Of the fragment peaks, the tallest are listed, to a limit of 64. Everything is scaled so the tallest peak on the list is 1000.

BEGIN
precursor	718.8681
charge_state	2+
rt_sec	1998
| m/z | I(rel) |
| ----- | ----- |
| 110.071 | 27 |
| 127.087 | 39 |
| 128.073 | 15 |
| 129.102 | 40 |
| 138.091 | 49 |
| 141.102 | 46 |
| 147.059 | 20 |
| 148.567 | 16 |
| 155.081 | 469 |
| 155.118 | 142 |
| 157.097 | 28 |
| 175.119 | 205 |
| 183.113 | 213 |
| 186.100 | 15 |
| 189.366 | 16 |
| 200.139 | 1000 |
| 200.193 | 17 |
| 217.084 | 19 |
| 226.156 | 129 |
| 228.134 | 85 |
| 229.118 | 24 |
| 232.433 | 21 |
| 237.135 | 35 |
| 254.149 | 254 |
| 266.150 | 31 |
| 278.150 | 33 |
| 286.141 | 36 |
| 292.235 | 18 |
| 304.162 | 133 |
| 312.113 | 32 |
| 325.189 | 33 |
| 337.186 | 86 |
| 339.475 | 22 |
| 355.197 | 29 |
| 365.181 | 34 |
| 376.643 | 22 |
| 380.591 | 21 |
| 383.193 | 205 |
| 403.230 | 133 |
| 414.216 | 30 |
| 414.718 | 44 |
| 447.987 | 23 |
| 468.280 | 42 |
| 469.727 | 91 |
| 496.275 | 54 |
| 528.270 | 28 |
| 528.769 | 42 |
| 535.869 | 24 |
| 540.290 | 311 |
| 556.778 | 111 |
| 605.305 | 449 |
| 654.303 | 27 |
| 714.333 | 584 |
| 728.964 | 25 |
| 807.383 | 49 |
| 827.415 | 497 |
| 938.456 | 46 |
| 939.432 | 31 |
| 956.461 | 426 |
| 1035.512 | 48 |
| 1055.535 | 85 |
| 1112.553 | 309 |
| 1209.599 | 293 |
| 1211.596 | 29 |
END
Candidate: NLPGVELC[Propionamide]HVER (90%)
Calculated mass: 1435.7242 Da; Mass error: -1.8 ppm; Matched intensity: 82%; Bonds covered: 10 of 11; Precursor neutral mass: 1435.722 Da; Residues the ladder does not order: N1-L2
Matched peaks: 200.139 -> a2; 714.333 -> y5; 827.415 -> y6; 155.081 -> int(PG); 605.305 -> y10^2; 956.461 -> y7; 540.290 -> y4; 1112.553 -> y9; 1209.599 -> y10; 254.149 -> int(PGV); 383.193 -> int(PGVE); 175.119 -> y1; 304.162 -> y2; 403.230 -> y3; 556.778 -> y9^2; 469.727 -> y7-H2O^2; 1055.535 -> y8; 228.134 -> b2; 496.275 -> int(PGVEL); 938.456 -> y7-H2O; 129.102 -> int(GV-CO); 127.087 -> int(PG-CO); 286.141 -> int(GVE); 237.135 -> int(HV); 365.181 -> b4-NH3; 325.189 -> b3; 312.113 -> int(C[Propionamide]H); 939.432 -> y7-NH3; 414.216 -> y6^2; 528.270 -> y8^2; 157.097 -> int(GV); 110.071 -> immonium H; 229.118 -> int(VE)

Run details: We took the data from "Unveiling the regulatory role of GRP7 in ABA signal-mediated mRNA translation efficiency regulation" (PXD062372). The sample was prepared from Arabidopsis thaliana. Digested with trypsin. The method of fragmentation was HCD.